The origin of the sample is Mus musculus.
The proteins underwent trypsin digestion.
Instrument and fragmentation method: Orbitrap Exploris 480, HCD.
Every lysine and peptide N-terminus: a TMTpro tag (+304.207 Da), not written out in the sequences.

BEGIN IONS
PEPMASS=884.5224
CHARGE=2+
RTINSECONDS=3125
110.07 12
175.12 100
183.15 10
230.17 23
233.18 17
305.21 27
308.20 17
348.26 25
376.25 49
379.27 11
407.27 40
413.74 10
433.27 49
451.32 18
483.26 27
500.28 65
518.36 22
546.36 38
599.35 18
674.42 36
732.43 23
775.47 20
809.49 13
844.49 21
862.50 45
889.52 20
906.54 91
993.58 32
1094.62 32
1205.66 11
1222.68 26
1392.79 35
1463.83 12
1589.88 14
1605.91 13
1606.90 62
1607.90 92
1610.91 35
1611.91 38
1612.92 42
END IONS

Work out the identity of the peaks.
175.12	y1 +R
500.28	y4 +PLD
599.35	y5 +V
809.49	y7 +PI
906.54	y8 +P
993.58	y9 +S
1094.62	y10 +T
1222.68	y11 +Q
1392.79	y13 +GI
376.25	b1 +A
433.27	b2 +G
546.36	b3 +I
674.42	b4 +Q
775.47	b5 +T
862.50	b6 +S
483.26	y4-NH3
889.52	y8-NH3
1205.66	y11-NH3
844.49	b6-H2O
348.26	a1
518.36	a3
308.20	int. PPI
407.27	int. PPIV
305.21	whole tag

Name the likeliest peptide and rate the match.
AGIQTSPPIVPLDR
Estimated confidence: very high
Could also be: none close

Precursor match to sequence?
Theoretical m/z = 884.5180, thus error = +4.9 ppm.

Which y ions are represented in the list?
y1, y4, y5, y7, y8, y9, y10, y11 and y13.

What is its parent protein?
Peroxisomal membrane protein PEX16 (Pex16, Q91XC9), residues 133 to 146.

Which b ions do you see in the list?
b1, b2, b3, b4, b5 and b6.